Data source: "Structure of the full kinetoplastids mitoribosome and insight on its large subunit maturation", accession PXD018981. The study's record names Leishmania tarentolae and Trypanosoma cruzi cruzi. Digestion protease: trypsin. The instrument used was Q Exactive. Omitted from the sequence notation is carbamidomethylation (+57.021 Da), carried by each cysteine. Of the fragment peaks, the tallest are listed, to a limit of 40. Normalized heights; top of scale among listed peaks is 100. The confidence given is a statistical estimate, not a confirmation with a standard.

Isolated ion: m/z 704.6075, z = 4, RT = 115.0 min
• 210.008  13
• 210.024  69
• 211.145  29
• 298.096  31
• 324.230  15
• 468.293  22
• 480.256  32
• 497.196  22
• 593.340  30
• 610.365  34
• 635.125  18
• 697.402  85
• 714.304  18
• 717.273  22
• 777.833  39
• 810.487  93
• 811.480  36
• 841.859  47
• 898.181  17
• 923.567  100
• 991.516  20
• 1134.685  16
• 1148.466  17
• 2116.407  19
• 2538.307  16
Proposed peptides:
1. HCAQYGVEMAHAAQQPLLLSAAHLAK	90%
Mods: only the fixed ones
Elemental formula: C123H195N37O35S2
Calculated monoisotopic mass: 2814.4058 Da
Mass error: -1.7 ppm
Intensity explained: 66%
Bonds covered: 10 of 25
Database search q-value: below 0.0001
Protein's organism: Leishmania tarentolae
Measured neutral mass: 2814.401 Da
Fragment matches:
| m/z | ion |
|---|---|
| 211.145 | internal PL |
| 298.096 | b2 |
| 324.230 | internal PLL |
| 468.293 | y4 |
| 497.196 | b4 |
| 593.340 | y6-17 |
| 610.365 | y6 |
| 697.402 | y7 |
| 717.273 | b6 |
| 777.833 | b14^2 |
| 810.487 | y8 |
| 841.859 | b15^2 |
| 923.567 | y9 |